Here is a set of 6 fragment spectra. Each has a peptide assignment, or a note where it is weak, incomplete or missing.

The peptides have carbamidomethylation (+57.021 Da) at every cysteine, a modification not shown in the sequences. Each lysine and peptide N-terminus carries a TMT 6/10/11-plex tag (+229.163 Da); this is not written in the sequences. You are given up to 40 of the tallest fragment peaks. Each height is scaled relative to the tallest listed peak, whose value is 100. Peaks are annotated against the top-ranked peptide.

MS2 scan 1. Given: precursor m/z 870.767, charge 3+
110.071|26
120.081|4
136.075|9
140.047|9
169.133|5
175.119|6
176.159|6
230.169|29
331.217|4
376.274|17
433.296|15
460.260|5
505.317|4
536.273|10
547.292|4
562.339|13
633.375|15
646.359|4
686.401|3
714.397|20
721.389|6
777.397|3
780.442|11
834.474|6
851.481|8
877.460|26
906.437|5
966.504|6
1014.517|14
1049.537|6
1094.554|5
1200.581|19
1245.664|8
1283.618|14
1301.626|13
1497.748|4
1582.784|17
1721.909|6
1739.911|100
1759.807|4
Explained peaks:
* 110.071 = Imm-H
* 120.081 = Imm-F
* 136.075 = Imm-Y
* 230.169 = tag ion
* 331.217 = a1
* 376.274 = y1
* 433.296 = y2
* 536.273 = b8^2
* 562.339 = y3
* 633.375 = y4
* 686.401 = a5
* 714.397 = b5
* 780.442 = y5
* 851.481 = y6
* 877.460 = b6
* 966.504 = y7
* 1014.517 = b7
* 1049.537 = y8-64
* 1200.581 = b9
* 1245.664 = y10-64
* 1283.618 = b10-18
* 1301.626 = b10
* 1497.748 = b12
* 1759.807 = b14
Top candidate: EGNAIYHGETPVM[+15.9949]DAFAEGK (prob. 99%)
Mods: oxidation on M13; Monoisotopic mass: 2609.2837 Da; Bond coverage: 14 of 19; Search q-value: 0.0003; Source protein: 2,3-bisphosphoglycerate-independent phosphoglycerate mutase (NEMVEDRAFT_v1g183697, A7RZB7); Position in protein: 23-42; Taxon: Nematostella vectensis; Observed mass: 2609.279 Da; Order taken from the database: E1-I5, P11-V12

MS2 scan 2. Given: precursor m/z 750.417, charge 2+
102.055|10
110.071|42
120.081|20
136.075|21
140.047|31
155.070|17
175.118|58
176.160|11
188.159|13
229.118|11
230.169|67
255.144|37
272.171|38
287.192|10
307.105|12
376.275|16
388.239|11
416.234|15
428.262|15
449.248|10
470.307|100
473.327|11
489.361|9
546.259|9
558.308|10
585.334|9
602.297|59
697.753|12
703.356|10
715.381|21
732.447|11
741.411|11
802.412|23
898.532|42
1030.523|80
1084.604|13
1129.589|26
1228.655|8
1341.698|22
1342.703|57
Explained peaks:
* 102.055 = Imm-E
* 175.118 = y1
* 229.118 = internal DI
* 230.169 = tag ion
* 255.144 = y2-17
* 272.171 = y2
* 287.192 = b1
* 388.239 = a2
* 416.234 = b2
* 470.307 = y4
* 585.334 = y5
* 602.297 = b4
* 715.381 = b5
* 741.411 = precursor-18^2
* 802.412 = b6
* 898.532 = y8
* 1030.523 = b8
* 1084.604 = y10
* 1129.589 = b9
* 1228.655 = b10
Top candidate: GEADISLDVVPR (prob. 99%)
Mods: only the fixed ones; Monoisotopic mass: 1498.8194 Da; Bond coverage: 10 of 11; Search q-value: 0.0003; Source protein: Symplekin/Pta1 N-terminal domain-containing protein (NEMVEDRAFT_v1g131016, A7STE5); Position in protein: 172-183; Taxon: Nematostella vectensis; Observed mass: 1498.819 Da; Order taken from the database: A3-D4

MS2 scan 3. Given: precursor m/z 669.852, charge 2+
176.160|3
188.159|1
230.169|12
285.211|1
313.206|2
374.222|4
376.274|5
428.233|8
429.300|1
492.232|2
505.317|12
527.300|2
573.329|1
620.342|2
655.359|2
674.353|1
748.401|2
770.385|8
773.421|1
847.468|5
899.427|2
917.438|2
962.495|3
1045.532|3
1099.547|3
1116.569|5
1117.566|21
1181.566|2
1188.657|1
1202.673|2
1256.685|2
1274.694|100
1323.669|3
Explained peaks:
* 230.169 = tag ion
* 376.274 = y1
* 428.233 = b2-64
* 492.232 = b2
* 505.317 = y2
* 527.300 = b3-64
* 620.342 = y3
* 655.359 = b4-64
* 748.401 = y4
* 770.385 = b5-64
* 847.468 = y5
* 899.427 = b6-64
* 962.495 = y6
Top candidate: M[+15.9949]DVQDEK (prob. 90%)
Mods: oxidation on M1; Monoisotopic mass: 1337.6903 Da; Bond coverage: 6 of 6; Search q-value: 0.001; Source protein: Spectrin beta chain (NEMVEDRAFT_v1g165235, A7S1C0); Position in protein: 1198-1204; Taxon: Nematostella vectensis; Observed mass: 1337.689 Da; Order taken from the database: none

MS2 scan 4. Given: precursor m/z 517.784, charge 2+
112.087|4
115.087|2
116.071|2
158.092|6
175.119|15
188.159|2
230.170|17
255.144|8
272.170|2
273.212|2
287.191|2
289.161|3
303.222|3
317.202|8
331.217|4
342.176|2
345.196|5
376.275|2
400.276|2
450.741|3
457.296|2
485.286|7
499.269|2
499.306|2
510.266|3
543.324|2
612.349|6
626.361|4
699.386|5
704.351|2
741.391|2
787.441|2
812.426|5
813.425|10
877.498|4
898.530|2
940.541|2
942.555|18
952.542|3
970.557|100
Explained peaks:
* 112.087 = Imm-R-17
* 158.092 = y1-17
* 175.119 = y1
* 230.170 = tag ion
* 255.144 = y2-17
* 272.170 = y2
* 317.202 = a1
* 342.176 = y3-17
* 345.196 = b1
* 499.269 = b3-64
* 543.324 = y5
* 626.361 = y6-64
* 699.386 = b5-64
Top candidate: DM[+15.9949]ALSPR (prob. 80%) or DM[+15.9949]TAVPR (prob. 10%)
More than one sequence is compatible with the scan.
Observed mass: 1033.553 Da

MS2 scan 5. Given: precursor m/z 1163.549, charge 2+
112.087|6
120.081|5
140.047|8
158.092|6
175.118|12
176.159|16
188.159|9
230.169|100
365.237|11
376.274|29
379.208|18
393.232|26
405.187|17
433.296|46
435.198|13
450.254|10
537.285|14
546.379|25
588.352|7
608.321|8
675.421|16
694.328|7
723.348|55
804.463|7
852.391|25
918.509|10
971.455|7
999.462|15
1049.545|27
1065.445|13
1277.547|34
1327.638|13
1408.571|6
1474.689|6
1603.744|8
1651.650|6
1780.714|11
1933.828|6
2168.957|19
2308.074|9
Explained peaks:
* 120.081 = Imm-F
* 230.169 = tag ion
* 365.237 = a1
* 376.274 = y1
* 393.232 = b1
* 433.296 = y2
* 450.254 = b2
* 537.285 = b3
* 546.379 = y3
* 608.321 = b4
* 675.421 = y4
* 723.348 = b5
* 804.463 = y5
* 852.391 = b6
* 918.509 = y6
* 999.462 = b7
* 1049.545 = y7
* 1277.547 = b9
* 1327.638 = y9
* 1603.744 = y11
* 1780.714 = b13
Top candidate: YGSADEFYDMNEEIGK (prob. 99%)
Mods: only the fixed ones; Monoisotopic mass: 2325.0877 Da; Bond coverage: 14 of 15; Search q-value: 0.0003; Source protein: Protein kinase domain-containing protein (NEMVEDRAFT_v1g62863, A7RI47); Position in protein: 5-20; Taxon: Nematostella vectensis; Observed mass: 2325.083 Da; Order taken from the database: Y8-D9

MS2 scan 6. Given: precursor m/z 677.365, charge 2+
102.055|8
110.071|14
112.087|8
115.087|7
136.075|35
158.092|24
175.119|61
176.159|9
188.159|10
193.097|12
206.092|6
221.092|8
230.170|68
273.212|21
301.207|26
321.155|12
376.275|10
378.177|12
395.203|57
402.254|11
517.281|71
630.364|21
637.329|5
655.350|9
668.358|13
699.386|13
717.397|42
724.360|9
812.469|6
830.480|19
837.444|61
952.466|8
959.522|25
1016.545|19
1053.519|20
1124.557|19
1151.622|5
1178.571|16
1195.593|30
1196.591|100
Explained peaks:
* 102.055 = Imm-E
* 112.087 = Imm-R-17
* 136.075 = Imm-Y
* 158.092 = y1-17
* 175.119 = y1
* 193.097 = internal GY-28
* 221.092 = internal GY
* 230.170 = tag ion
* 273.212 = a1
* 301.207 = b1
* 321.155 = y2-17
* 378.177 = y3-17
* 395.203 = y3
* 402.254 = b2
* 517.281 = b3
* 630.364 = b4
* 637.329 = y5
* 668.358 = precursor-18^2
* 699.386 = b5-18
* 717.397 = b5
* 724.360 = y6
* 812.469 = b6-18
* 830.480 = b6
* 837.444 = y7
* 952.466 = y8
* 959.522 = b7
* 1016.545 = b8
* 1053.519 = y9
Top candidate: ATDISLEGYR (prob. 99%)
Mods: only the fixed ones; Monoisotopic mass: 1352.7139 Da; Bond coverage: 9 of 9; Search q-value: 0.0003; Source protein: MICOS complex subunit (NEMVEDRAFT_v1g210155, A7SCI9); Position in protein: 158-167; Taxon: Nematostella vectensis; Observed mass: 1352.715 Da; Order taken from the database: none

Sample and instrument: Sample from Nematostella vectensis. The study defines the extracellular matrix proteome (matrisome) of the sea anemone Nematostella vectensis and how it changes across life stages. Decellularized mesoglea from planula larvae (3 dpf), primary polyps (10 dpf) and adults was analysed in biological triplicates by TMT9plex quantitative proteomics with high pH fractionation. Digestion of the proteins employed trypsin. MS used: Q Exactive.